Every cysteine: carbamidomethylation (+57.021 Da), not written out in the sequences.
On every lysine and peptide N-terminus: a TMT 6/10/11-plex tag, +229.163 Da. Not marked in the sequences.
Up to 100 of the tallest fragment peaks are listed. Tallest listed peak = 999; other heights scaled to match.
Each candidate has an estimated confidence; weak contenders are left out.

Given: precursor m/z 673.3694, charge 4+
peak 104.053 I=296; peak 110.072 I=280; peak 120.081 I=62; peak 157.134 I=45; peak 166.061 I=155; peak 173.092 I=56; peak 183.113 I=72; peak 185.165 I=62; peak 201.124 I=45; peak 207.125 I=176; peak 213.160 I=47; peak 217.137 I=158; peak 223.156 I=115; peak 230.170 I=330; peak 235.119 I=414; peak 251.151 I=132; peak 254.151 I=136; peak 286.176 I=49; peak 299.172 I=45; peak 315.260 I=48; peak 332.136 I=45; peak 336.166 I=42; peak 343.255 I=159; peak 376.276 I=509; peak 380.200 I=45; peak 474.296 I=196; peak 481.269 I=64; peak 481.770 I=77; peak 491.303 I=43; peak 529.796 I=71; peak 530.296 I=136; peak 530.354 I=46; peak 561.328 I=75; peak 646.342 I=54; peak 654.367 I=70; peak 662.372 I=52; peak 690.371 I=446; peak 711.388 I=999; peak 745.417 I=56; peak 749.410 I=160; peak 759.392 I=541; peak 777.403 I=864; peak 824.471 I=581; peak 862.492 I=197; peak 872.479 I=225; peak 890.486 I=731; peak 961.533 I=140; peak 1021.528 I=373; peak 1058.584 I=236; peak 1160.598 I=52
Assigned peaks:
* 376.276 = y1
* 491.303 = y2
* 654.367 = y3
* 711.388 = y4
* 824.471 = y5
* 961.533 = y6
* 481.269 = y6++
* 1058.584 = y7
* 529.796 = y7++
* 343.255 = b1
* 474.296 = b2
* 561.328 = b3
* 690.371 = b4
* 777.403 = b5
* 890.486 = b6
* 1021.528 = b7
* 759.392 = b5-H2O
* 872.479 = b6-H2O
* 315.260 = a1
* 662.372 = a4
* 749.410 = a5
* 862.492 = a6
* 173.092 = int(TA)
* 183.113 = int(SL-H2O)
* 185.165 = int(LV-CO)
* 201.124 = int(SL)
* 207.125 = int(PH-CO)
* 213.160 = int(LV)
* 223.156 = int(HI-CO)
* 235.119 = int(PH)
* 251.151 = int(HI)
* 286.176 = int(TAL)
* 299.172 = int(ALN)
* 104.053 = immonium M
* 110.072 = immonium H
* 230.170 = intact tag
* 481.770 = y6++ isotope
ID: LMSESLMLVTALNPHIGYDK (99%)
Protein: Fumarate hydratase, mitochondrial (fh, Q7SX99)
Observed mass: 2689.448 Da

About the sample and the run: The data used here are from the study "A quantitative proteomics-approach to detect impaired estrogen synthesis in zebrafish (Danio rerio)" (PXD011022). Sample from Danio rerio. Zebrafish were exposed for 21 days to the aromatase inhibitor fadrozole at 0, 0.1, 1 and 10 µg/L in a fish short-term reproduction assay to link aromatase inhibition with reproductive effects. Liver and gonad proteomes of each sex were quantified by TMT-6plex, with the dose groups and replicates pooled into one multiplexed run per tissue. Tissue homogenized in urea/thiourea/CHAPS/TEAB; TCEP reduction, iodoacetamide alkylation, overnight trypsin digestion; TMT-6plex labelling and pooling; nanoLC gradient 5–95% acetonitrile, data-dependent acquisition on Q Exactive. Protease: trypsin. The instrument in this experiment was Q Exactive.